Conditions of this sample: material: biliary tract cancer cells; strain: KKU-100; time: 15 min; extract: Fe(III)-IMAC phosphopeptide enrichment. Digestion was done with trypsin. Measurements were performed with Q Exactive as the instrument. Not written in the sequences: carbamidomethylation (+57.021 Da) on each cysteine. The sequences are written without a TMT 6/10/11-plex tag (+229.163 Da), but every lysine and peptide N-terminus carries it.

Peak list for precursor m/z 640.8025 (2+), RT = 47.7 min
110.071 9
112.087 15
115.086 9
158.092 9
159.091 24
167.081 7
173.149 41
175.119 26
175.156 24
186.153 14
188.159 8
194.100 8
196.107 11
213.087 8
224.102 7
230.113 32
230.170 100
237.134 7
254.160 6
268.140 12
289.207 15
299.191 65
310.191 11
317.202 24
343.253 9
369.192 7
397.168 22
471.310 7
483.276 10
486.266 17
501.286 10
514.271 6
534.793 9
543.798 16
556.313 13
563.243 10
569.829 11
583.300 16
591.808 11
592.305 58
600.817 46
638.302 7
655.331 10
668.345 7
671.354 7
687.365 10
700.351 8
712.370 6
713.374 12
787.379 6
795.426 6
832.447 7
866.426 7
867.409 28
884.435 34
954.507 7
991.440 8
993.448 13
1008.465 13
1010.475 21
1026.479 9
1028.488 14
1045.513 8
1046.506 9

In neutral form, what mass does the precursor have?
1279.590 Da, from (m/z − 1.00728) × 2.

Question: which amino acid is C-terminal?
Asparagine (N).

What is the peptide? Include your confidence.
- S[Phospho]PSWQRPN: 99%

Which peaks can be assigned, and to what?
intact tag	230.170
y7	884.435
y2	230.113
y7-NH3	867.409
imm W	159.091
b1	397.168
imm R-NH3	112.087
precursor-H3PO4++	591.808
b3-H2O	563.243
b3-H3PO4	483.276
int PSWQR	655.331
y5	700.351
y2-NH3	213.087
y7-H2O	866.426
y3-NH3	369.192
y6	787.379
y4	514.271

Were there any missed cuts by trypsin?
None present.

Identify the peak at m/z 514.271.
Identity of m/z 514.271: y4 - the last 4 residues (QRPN), charge 1+.